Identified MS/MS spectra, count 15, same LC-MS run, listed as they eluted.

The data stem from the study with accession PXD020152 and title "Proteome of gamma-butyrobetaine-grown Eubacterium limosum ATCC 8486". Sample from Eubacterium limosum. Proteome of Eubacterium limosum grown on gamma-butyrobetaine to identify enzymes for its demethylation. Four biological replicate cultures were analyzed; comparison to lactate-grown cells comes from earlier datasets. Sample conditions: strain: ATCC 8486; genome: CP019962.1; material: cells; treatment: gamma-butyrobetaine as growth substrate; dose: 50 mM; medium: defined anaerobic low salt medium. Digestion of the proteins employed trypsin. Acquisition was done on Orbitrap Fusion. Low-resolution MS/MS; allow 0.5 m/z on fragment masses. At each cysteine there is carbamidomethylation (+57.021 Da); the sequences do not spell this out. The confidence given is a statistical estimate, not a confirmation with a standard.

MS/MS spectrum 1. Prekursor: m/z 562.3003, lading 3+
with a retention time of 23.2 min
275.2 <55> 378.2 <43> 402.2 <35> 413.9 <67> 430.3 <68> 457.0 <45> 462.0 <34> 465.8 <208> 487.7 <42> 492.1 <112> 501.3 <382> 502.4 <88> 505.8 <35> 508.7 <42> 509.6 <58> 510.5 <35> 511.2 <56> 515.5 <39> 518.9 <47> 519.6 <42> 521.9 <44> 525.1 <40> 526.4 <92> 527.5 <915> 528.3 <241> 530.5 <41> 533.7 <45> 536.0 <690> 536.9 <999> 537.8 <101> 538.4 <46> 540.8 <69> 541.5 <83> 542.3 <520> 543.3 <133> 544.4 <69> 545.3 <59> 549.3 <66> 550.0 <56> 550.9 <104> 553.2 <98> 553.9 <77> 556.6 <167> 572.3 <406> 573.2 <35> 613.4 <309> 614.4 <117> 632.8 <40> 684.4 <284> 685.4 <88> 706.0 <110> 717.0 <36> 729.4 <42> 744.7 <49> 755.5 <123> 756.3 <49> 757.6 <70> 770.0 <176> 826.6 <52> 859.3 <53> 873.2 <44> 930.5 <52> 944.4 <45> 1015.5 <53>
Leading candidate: KGGGASACGLAAAAPAVQK
ID confidence: fairly high
Modified residues: only the fixed ones | Calculated mass: 1683.8726 Da | Bonds covered: 6 of 18 | Residues whose order the peaks leave open: K1-L10, P15-V17, Q18-K19
Matched peaks: 275.2 y_2; 413.9 y_9++; 465.8 b_11++; 501.3 b_12++; 528.3 b_13-NH3++ or b_13-H2O++; 536.9 b_13++; 542.3 y_5; 543.3 y_5 iso1; 556.6 precursor-H2O+++; 572.3 b_14++; 613.4 y_6; 684.4 y_7; 685.4 y_7 iso1; 706.0 b_17++; 755.5 y_8; 756.3 y_8 iso1; 770.0 b_18++ or y_18-H2O++; 826.6 y_9; 930.5 b_11

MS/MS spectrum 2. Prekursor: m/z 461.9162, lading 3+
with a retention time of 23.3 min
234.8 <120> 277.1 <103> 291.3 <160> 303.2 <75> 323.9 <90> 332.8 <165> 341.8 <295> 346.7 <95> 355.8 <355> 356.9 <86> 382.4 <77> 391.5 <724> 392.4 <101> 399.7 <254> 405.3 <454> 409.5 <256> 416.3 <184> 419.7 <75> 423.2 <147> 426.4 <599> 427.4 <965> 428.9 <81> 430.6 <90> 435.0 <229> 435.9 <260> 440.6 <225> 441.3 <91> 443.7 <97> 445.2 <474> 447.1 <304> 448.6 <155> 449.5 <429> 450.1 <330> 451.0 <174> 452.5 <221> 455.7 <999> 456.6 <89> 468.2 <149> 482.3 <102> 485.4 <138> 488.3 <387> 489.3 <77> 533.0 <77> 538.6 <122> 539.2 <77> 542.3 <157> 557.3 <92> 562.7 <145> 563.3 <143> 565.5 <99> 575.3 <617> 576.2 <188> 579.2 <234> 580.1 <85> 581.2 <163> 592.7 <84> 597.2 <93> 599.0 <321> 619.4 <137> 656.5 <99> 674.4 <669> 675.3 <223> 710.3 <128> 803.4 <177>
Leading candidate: HKSDIEVSPMIK
ID confidence: high
Modified residues: none | Calculated mass: 1382.7228 Da | Bonds covered: 6 of 11 | Residues whose order the peaks leave open: H1-D4, P9-I11
Matched peaks: 234.8 b_4++; 291.3 b_5++; 355.8 b_6++; 405.3 b_7++; 468.2 b_4; 488.3 y_4; 489.3 y_4 iso1; 557.3 y_5-H2O; 575.3 y_5; 576.2 y_5 iso1; 581.2 b_5; 619.4 b_11++; 674.4 y_6; 675.3 y_6 iso1; 710.3 b_6; 803.4 y_7

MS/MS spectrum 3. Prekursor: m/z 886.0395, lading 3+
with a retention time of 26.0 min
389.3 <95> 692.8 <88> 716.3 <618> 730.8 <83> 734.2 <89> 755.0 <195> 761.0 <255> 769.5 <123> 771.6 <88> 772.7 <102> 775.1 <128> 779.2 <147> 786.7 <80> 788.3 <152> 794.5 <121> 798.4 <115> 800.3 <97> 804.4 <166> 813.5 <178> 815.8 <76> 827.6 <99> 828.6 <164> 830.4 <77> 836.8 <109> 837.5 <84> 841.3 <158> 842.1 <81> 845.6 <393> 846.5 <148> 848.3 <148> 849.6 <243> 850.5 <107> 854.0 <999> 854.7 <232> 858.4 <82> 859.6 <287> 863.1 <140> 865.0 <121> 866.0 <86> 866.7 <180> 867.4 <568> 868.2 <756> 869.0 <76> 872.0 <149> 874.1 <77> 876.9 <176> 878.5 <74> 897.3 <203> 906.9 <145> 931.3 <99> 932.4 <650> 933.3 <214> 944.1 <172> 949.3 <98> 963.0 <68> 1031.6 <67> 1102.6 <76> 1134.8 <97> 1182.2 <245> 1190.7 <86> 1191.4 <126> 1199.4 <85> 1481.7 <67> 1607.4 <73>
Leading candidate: EETEDDTEEETTESVSEPETIEK
ID confidence: fairly high
Modified residues: none | Calculated mass: 2655.0930 Da | Bonds covered: 7 of 22 | Residues whose order the peaks leave open: T3-E8, E9-S14, P18-T20, I21-K23
Matched peaks: 389.3 y_3; 716.3 y_6; 761.0 b_13-H2O++; 804.4 b_14-H2O++; 813.5 b_14++; 845.6 y_7; 846.5 y_7 iso1; 854.0 b_15-H2O++; 863.1 b_15++; 897.3 b_16-H2O++; 931.3 b_8-H2O; 932.4 y_8; 933.3 y_8 iso1; 949.3 b_8; 1031.6 y_9; 1134.8 b_20++; 1182.2 b_21-H2O++; 1199.4 y_21++; 1607.4 b_14-H2O

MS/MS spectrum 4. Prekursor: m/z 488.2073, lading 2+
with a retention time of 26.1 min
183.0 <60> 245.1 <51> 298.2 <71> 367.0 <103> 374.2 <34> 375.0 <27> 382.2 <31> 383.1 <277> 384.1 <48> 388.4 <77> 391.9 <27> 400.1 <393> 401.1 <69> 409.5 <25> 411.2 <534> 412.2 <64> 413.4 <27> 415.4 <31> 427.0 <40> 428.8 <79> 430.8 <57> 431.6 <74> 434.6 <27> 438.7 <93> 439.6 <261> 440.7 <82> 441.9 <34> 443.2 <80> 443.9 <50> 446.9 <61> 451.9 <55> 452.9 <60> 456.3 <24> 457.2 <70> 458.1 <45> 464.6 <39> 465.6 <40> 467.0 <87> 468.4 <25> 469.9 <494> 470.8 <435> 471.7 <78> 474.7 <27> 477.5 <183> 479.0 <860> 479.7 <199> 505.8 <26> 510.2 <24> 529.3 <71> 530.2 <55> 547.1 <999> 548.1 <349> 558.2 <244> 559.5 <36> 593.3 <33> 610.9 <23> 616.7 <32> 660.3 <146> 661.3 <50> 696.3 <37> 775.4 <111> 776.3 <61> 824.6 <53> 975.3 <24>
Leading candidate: EADLFHED
ID confidence: high
Modified residues: none | Calculated mass: 974.3981 Da | Bonds covered: 4 of 7 | Residues whose order the peaks leave open: E1-A2, H6-D8
Matched peaks: 183.0 b_2-H2O; 245.1 y_2-H2O; 298.2 b_3-H2O; 383.1 y_3-NH3; 384.1 y_3-NH3 iso1; 400.1 y_3; 401.1 y_3 iso1; 411.2 b_4-H2O; 412.2 b_4-H2O iso1; 479.0 precursor-H2O++; 547.1 y_4; 548.1 y_4 iso1; 558.2 b_5-H2O; 660.3 y_5; 661.3 y_5 iso1; 775.4 y_6; 776.3 y_6 iso1

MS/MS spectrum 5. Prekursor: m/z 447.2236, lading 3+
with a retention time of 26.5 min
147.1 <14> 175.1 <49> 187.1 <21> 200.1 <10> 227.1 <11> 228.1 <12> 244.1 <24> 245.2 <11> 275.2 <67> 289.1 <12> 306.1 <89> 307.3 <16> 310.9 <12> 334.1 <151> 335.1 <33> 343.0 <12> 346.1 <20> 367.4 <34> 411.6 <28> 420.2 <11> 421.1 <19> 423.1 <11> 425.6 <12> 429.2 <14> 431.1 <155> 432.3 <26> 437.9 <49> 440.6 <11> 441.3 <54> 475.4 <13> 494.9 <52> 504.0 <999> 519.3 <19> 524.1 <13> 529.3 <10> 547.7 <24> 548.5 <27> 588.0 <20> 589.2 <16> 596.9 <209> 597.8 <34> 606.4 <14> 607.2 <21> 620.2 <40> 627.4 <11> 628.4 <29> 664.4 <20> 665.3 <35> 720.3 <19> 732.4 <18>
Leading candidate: FWGSELTEDKK
ID confidence: high
Modified residues: none | Calculated mass: 1338.6456 Da | Bonds covered: 5 of 10 | Residues whose order the peaks leave open: G3-E5, T7-D9
Matched peaks: 275.2 y_2; 306.1 a_2; 334.1 b_2; 367.4 y_6++; 441.3 precursor-H2O+++; 504.0 y_9++; 596.9 y_10++; 607.2 b_5; 620.2 y_5

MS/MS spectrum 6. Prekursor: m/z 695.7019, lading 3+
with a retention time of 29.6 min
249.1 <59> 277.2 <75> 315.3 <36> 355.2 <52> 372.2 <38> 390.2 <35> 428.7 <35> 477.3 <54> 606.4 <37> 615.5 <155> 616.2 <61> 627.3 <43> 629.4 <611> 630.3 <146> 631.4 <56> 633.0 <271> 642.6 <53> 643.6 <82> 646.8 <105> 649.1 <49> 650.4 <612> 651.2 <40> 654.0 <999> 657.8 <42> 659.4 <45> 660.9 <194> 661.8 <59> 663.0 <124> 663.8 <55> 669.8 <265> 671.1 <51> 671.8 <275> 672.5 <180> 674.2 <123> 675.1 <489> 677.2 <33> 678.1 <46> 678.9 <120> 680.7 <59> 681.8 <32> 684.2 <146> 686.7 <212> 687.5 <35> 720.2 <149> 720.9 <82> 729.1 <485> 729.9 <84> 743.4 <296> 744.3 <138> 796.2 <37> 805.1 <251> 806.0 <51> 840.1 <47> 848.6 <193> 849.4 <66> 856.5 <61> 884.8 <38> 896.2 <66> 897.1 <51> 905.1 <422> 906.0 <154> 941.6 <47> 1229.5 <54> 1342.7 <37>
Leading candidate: YILSPEKDPDALNPTNLGK
ID confidence: fairly high
Modified residues: none | Calculated mass: 2084.0790 Da | Bonds covered: 7 of 18 | Residues whose order the peaks leave open: Y1-I2, P5-A11, P14-L17, G18-K19
Matched peaks: 249.1 a_2; 277.2 b_2; 315.3 y_6++; 390.2 b_3; 428.7 y_8++; 477.3 b_4; 606.4 b_11-H2O++; 615.5 b_11++; 629.4 y_6; 630.3 y_6 iso1; 663.0 b_12-H2O++; 671.8 b_12++; 720.2 b_13-H2O++ or b_13-NH3++; 729.1 b_13++; 743.4 y_7; 744.3 y_7 iso1; 805.1 y_15++; 848.6 y_16++; 856.5 y_8; 905.1 y_17++; 941.6 b_17++; 1229.5 b_11; 1342.7 b_12

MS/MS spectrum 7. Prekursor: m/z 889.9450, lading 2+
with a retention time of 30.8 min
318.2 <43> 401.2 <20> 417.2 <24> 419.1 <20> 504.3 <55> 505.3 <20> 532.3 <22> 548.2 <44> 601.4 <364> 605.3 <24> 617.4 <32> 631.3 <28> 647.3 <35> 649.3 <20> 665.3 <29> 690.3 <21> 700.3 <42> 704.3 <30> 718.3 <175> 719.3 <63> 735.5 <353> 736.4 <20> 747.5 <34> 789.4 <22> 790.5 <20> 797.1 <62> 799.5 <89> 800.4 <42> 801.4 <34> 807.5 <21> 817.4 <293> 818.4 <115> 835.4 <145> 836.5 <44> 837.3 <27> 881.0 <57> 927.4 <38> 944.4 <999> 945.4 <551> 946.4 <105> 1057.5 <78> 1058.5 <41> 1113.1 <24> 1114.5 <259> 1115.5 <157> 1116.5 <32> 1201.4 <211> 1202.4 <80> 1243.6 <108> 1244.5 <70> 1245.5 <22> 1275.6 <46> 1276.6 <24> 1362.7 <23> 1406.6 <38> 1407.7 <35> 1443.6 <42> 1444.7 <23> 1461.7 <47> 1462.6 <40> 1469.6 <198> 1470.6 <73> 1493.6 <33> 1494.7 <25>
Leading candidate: VSVSYEGLPDDLSVGNK
ID confidence: high
Modified residues: none | Calculated mass: 1777.8734 Da | Bonds covered: 11 of 16 | Residues whose order the peaks leave open: V1-S2, P9-D11, G15-K17
Matched peaks: 318.2 y_3; 417.2 y_4; 504.3 y_5; 505.3 y_5 iso1; 617.4 y_6; 647.3 b_6-H2O; 665.3 b_6; 704.3 b_7-H2O; 747.5 y_14++; 797.1 y_15++; 817.4 b_8-H2O; 818.4 b_8-H2O iso1; 835.4 b_8; 836.5 b_8 iso1; 881.0 precursor-H2O++; 927.4 y_9-NH3; 944.4 y_9; 945.4 y_9 iso1; 1057.5 y_10; 1058.5 y_10 iso1; 1114.5 y_11; 1115.5 y_11 iso1; 1243.6 y_12; 1244.5 y_12 iso1; 1275.6 b_12; 1276.6 b_12 iso1; 1362.7 b_13; 1406.6 y_13; 1407.7 y_13 iso1; 1443.6 b_14-H2O; 1444.7 b_14-H2O iso1; 1461.7 b_14; 1462.6 b_14 iso1; 1493.6 y_14; 1494.7 y_14 iso1

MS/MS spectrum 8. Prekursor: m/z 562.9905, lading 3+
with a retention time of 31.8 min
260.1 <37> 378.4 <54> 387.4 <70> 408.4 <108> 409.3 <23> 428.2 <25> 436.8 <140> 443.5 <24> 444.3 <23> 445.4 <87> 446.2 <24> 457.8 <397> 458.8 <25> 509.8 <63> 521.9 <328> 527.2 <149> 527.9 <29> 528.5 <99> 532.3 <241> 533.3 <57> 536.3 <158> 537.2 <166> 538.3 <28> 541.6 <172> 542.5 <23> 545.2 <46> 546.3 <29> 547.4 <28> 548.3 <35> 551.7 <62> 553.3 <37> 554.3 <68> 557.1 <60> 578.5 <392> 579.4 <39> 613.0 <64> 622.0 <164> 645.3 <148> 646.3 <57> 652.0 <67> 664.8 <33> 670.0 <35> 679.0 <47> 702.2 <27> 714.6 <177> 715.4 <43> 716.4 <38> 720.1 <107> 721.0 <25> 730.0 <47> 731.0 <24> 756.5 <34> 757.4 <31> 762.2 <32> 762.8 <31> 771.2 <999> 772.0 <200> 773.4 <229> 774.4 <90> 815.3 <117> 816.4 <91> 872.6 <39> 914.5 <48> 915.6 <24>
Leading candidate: RPVYEGLVQLSNAIK
ID confidence: high
Modified residues: none | Calculated mass: 1685.9465 Da | Bonds covered: 6 of 14 | Residues whose order the peaks leave open: R1-L7, Q9-L10, N12-A13
Matched peaks: 260.1 y_2; 387.4 y_7++; 408.4 b_7++; 436.8 y_8++; 445.4 y_4; 446.2 y_4 iso1; 457.8 b_8++; 521.9 y_10++ or b_9++; 532.3 y_5; 533.3 y_5 iso1; 578.5 b_10++; 622.0 b_11++; 645.3 y_6 or b_5; 714.6 b_13++; 771.2 b_14++; 773.4 y_7; 774.4 y_7 iso1; 815.3 b_7; 914.5 b_8; 915.6 b_8 iso1

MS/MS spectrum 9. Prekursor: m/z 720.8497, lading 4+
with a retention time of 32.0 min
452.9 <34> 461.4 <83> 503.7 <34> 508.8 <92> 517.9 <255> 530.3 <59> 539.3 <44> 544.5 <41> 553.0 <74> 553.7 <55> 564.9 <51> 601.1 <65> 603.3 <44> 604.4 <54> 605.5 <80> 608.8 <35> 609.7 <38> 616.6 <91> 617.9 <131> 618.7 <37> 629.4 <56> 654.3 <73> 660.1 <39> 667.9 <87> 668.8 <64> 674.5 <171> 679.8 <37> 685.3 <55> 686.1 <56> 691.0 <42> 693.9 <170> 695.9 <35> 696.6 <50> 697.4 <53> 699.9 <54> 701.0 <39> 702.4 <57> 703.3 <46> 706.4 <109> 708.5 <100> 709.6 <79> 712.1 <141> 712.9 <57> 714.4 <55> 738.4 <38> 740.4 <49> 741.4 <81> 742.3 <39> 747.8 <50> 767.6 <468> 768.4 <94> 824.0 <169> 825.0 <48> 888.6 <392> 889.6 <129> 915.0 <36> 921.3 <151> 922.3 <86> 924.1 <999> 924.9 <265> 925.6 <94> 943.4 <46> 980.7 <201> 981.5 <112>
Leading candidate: AREEGYSQIAELFEETATNEKEHAK
ID confidence: fairly high
Modified residues: none | Calculated mass: 2879.3573 Da | Bonds covered: 8 of 24 | Residues whose order the peaks leave open: A1-Y6, S7-Q8, E14-N19, E20-K25
Matched peaks: 461.4 b_8++; 517.9 b_9++; 616.6 y_16+++; 617.9 b_11++; 674.5 b_12++; 693.9 y_12++; 706.4 b_6; 741.4 y_6; 742.3 y_6 iso1; 767.6 y_13++; 824.0 y_14++; 888.6 y_15++; 921.3 b_8; 922.3 b_8 iso1; 924.1 y_16++; 980.7 y_17++

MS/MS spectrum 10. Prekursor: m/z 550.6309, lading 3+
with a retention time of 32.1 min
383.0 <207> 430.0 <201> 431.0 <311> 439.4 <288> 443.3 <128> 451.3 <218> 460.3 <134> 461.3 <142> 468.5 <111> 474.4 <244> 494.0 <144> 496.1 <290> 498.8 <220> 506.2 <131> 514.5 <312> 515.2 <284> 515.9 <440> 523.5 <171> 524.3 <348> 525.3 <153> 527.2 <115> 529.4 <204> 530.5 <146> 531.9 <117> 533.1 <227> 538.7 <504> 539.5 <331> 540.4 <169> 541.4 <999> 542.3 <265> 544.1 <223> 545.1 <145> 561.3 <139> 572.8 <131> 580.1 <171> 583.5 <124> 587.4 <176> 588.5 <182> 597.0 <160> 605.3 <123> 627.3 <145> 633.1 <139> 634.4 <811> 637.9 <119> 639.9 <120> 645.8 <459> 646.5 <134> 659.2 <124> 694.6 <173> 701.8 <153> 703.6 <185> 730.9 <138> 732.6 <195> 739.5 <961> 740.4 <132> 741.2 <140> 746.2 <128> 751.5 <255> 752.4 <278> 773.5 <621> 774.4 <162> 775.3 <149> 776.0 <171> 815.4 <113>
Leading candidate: EYTQNQLDALIITK
ID confidence: fairly high
Modified residues: none | Calculated mass: 1648.8672 Da | Bonds covered: 4 of 13 | Residues whose order the peaks leave open: E1-L7, D8-A9, I12-K14
Matched peaks: 439.4 b_7++; 474.4 y_4; 587.4 y_5; 645.8 b_11++; 773.5 y_7; 774.4 y_7 iso1

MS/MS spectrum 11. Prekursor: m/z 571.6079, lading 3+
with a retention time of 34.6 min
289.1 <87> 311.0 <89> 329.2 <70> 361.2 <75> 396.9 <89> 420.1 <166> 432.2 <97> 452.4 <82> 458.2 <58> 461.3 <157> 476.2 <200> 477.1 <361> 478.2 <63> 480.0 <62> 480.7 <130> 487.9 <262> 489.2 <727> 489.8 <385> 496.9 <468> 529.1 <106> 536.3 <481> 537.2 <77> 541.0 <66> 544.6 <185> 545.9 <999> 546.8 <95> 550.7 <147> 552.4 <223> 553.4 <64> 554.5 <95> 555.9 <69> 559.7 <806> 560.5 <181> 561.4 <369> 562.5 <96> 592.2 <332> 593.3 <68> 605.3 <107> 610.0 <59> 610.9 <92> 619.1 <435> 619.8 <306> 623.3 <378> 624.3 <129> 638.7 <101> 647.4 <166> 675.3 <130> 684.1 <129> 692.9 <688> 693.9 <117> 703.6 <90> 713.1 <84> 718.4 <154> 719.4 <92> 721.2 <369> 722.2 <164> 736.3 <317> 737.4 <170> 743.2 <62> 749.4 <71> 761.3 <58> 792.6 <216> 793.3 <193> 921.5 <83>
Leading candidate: GASIFFINAAEDGMNR
ID confidence: high
Modified residues: none | Calculated mass: 1711.7988 Da | Bonds covered: 12 of 15 | Residues whose order the peaks leave open: G1-S3, N15-R16
Matched peaks: 289.1 y_2; 329.2 b_4; 361.2 y_6++; 420.1 y_3; 432.2 y_8++; 452.4 b_9-H2O++; 458.2 b_5-H2O; 461.3 b_9++; 476.2 b_5; 477.1 y_4; 478.2 y_4 iso1; 487.9 b_10-H2O++; 489.2 y_9++; 496.9 b_10++; 545.9 y_10++; 552.4 b_11-H2O++; 561.4 b_11++; 592.2 y_5; 593.3 y_5 iso1; 605.3 b_6-H2O; 619.1 b_12++ or y_11++; 623.3 b_6; 624.3 b_6 iso1; 647.4 b_13++; 692.9 y_12++; 713.1 b_14++; 718.4 b_7-H2O; 719.4 b_7-H2O iso1; 721.2 y_6; 722.2 y_6 iso1; 736.3 b_7; 737.4 b_7 iso1; 749.4 y_13++; 921.5 b_9

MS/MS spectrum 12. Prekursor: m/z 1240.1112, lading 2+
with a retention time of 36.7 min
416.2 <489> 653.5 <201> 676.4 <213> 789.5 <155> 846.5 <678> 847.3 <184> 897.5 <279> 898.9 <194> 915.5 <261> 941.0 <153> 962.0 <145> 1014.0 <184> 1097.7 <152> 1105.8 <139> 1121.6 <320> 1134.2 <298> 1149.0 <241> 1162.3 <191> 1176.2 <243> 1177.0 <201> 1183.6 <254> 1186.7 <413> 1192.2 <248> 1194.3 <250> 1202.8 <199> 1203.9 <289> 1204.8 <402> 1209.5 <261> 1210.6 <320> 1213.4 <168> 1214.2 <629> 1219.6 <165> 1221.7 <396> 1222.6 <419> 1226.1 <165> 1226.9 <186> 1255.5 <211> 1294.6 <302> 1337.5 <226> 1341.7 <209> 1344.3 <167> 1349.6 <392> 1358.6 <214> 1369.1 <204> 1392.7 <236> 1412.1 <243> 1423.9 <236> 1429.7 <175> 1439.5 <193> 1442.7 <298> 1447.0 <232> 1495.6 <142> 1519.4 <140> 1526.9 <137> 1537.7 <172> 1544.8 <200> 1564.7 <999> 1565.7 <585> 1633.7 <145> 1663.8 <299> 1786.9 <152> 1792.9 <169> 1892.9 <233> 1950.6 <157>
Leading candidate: LENTETGAVSQLDCDGLFIAIGR
ID confidence: high
Modified residues: only the fixed ones | Calculated mass: 2478.2061 Da | Bonds covered: 10 of 22 | Residues whose order the peaks leave open: E2-E5, T6-A8, S10-Q11, L12-D13, C14-D15, F18-I19, A20-R23
Matched peaks: 416.2 y_4; 676.4 y_6; 789.5 y_7; 846.5 y_8; 847.3 y_8 iso1; 915.5 b_9; 1121.6 y_10; 1183.6 y_22++; 1219.6 y_11-NH3; 1349.6 y_12; 1358.6 b_13; 1564.7 y_14; 1565.7 y_14 iso1; 1633.7 b_15; 1663.8 y_15; 1892.9 y_18

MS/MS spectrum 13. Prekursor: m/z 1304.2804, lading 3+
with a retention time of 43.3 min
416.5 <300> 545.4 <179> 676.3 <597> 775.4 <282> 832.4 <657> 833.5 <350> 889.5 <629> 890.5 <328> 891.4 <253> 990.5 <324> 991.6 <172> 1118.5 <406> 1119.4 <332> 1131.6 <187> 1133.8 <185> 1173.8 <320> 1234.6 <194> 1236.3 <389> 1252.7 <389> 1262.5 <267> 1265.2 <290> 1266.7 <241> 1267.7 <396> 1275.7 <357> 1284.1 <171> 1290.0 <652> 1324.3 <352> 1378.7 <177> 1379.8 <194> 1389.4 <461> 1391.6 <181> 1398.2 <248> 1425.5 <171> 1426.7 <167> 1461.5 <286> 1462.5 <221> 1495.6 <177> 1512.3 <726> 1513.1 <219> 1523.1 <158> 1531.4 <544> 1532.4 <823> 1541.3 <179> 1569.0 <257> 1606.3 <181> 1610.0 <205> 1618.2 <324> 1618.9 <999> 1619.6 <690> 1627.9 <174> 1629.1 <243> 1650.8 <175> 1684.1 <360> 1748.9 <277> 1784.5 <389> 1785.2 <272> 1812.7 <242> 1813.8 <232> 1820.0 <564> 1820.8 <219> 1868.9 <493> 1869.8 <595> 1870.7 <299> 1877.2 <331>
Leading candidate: LDFPALPDEEFDPYYGDYSGAAVIFGATGGVMEAAVR
ID confidence: fairly high
Modified residues: none | Calculated mass: 3909.8084 Da | Bonds covered: 15 of 36 | Residues whose order the peaks leave open: L1-L6, P7-D12, P13-Y14, G16-G20, A21-V23, I24-F25, E33-V36
Matched peaks: 545.4 y_5; 676.3 y_6; 775.4 y_7; 832.4 y_8; 833.5 y_8 iso1; 889.5 y_9; 890.5 y_9 iso1; 990.5 y_10; 991.6 y_10 iso1; 1118.5 y_12; 1119.4 y_12 iso1; 1131.6 y_23++; 1378.7 y_14; 1389.4 b_12; 1425.5 b_26++; 1461.5 b_27++; 1531.4 b_29-H2O++; 1569.0 b_30++; 1618.2 b_31++; 1619.6 y_17; 1627.9 y_31++; 1684.1 b_32++ or y_32++; 1812.7 b_15; 1813.8 b_15 iso1; 1868.9 b_36++

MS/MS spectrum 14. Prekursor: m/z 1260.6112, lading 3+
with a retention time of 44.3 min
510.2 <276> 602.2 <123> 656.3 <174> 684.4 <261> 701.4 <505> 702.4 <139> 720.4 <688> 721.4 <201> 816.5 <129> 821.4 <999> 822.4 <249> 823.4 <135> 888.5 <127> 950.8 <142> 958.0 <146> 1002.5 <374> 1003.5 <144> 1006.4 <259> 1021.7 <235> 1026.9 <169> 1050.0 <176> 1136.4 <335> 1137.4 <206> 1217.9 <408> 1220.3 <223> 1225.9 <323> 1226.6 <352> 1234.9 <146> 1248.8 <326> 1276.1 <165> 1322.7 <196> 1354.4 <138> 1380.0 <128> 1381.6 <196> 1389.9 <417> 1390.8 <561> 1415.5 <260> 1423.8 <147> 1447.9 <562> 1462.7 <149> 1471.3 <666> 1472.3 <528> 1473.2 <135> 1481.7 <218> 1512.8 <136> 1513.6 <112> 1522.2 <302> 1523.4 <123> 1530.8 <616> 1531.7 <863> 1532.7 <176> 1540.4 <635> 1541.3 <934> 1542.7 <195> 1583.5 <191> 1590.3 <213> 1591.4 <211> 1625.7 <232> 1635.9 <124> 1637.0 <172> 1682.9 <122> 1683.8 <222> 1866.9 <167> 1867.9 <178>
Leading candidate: GFNVLAVDADPDANLGLALGMSEEMIDSITPISEM(+15.99)K
ID confidence: fairly high
Modified residues: oxidation on M35 | Calculated mass: 3778.7991 Da | Bonds covered: 12 of 35 | Residues whose order the peaks leave open: G1-L5, A6-V7, A9-D10, P11-L15, G16-L17, A18-L19, G20-I26, D27-S28, P31-I32, S33-K36
Matched peaks: 510.2 y_4; 684.4 b_7-NH3; 701.4 b_7; 720.4 y_6; 721.4 y_6 iso1; 816.5 b_8; 821.4 y_7; 822.4 y_7 iso1; 1002.5 b_10; 1003.5 b_10 iso1; 1136.4 b_23++ or y_10; 1322.7 b_26++; 1389.9 y_26++; 1423.8 b_28++; 1471.3 b_29-H2O++; 1512.8 b_15; 1530.8 b_30++; 1540.4 y_29++; 1625.7 y_31++; 1635.9 b_32++; 1682.9 b_17; 1866.9 b_19; 1867.9 b_19 iso1

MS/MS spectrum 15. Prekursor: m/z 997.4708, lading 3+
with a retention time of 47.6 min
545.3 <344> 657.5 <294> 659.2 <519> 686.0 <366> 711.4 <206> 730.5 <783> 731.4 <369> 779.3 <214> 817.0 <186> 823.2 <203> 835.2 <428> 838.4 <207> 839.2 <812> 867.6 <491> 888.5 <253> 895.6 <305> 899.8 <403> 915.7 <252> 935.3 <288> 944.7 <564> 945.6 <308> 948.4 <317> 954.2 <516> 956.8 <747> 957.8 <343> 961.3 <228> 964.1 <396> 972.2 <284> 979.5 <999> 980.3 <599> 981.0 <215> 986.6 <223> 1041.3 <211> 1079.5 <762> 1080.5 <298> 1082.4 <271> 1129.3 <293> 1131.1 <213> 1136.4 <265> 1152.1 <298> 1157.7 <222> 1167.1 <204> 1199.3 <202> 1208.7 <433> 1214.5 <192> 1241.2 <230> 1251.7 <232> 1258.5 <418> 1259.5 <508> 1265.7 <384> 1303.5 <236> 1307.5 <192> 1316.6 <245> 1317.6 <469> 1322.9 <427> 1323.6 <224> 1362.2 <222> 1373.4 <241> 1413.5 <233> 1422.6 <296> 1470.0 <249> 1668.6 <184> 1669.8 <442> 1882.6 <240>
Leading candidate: VLESNQDLDDEPEAINEDAYANWIVK
ID confidence: fairly high
Modified residues: none | Calculated mass: 2989.3829 Da | Bonds covered: 10 of 25 | Residues whose order the peaks leave open: V1-D10, P12-I15, D18-Y20, W23-I24
Matched peaks: 545.3 y_4; 659.2 y_5; 730.5 y_6; 731.4 y_6 iso1; 835.2 b_15++; 956.8 b_17++; 986.6 a_9; 1079.5 y_9; 1080.5 y_9 iso1; 1129.3 b_10; 1131.1 b_20++; 1157.7 b_21-H2O++; 1208.7 y_10; 1214.5 b_22-H2O++; 1258.5 b_11; 1307.5 b_23-H2O++; 1322.9 y_11; 1373.4 b_24++; 1422.6 b_25++; 1668.6 b_15